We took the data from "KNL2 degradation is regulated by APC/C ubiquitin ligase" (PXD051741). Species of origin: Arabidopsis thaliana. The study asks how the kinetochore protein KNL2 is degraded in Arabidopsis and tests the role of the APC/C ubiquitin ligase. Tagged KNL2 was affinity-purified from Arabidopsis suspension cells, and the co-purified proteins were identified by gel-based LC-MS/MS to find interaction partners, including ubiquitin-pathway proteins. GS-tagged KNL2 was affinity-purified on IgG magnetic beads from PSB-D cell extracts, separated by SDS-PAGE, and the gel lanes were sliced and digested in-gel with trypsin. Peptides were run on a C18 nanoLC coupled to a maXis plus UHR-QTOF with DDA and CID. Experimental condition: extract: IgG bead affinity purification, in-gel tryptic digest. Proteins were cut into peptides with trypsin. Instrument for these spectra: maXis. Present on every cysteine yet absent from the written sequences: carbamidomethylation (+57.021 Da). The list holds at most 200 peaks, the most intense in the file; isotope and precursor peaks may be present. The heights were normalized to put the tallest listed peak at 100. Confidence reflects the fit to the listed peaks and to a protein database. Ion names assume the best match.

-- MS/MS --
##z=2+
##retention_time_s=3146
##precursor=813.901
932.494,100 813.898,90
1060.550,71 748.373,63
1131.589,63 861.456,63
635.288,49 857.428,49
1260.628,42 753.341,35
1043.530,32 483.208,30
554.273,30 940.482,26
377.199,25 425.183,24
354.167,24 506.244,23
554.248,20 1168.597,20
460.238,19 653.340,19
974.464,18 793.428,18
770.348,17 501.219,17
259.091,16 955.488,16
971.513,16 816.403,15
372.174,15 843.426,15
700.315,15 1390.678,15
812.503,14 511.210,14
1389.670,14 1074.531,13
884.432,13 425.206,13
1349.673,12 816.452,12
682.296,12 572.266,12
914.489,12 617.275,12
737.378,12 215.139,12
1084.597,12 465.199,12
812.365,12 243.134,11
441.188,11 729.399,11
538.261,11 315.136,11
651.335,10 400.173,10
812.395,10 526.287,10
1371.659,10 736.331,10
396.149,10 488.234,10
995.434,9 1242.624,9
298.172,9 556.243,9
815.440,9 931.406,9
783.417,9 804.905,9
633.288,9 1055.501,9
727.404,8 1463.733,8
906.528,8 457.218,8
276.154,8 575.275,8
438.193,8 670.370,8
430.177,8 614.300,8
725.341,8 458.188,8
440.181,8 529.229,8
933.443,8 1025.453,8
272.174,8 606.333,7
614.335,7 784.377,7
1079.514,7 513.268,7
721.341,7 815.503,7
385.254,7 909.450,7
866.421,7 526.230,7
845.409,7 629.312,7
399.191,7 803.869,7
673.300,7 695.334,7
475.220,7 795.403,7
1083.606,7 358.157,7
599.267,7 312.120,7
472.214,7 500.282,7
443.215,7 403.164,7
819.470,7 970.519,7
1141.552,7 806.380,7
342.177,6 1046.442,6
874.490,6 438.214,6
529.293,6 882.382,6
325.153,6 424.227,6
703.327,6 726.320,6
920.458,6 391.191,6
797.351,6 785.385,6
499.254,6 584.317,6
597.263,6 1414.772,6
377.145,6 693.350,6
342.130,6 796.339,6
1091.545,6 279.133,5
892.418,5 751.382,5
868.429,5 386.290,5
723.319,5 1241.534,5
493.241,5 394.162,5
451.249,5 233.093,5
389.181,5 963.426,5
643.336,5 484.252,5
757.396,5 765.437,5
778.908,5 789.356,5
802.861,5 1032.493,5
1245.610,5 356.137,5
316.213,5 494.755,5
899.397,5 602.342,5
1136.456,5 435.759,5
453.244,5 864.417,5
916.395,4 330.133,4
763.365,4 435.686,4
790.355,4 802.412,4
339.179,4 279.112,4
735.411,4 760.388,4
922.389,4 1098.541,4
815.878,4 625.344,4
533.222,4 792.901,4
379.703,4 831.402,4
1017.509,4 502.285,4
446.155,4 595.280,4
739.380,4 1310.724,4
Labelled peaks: 813.898 precursor²⁺, 554.273 b4, 1168.597 y10-H2O, 653.340 b5, 974.464 y8, 843.426 y7, 1349.673 y11, 441.188 b3, 804.905 precursor-H2O²⁺, 1055.501 y9-H2O, 1463.733 y12, 272.174 y2, 784.377 b6, 385.254 y3, 500.282 y4, 882.382 b7-NH3, 785.385 b6 M+1, 899.397 b7, 625.344 a5
Rank 1: (+26)-HNYLVMDVEDIPR
Reliability: very low, 35%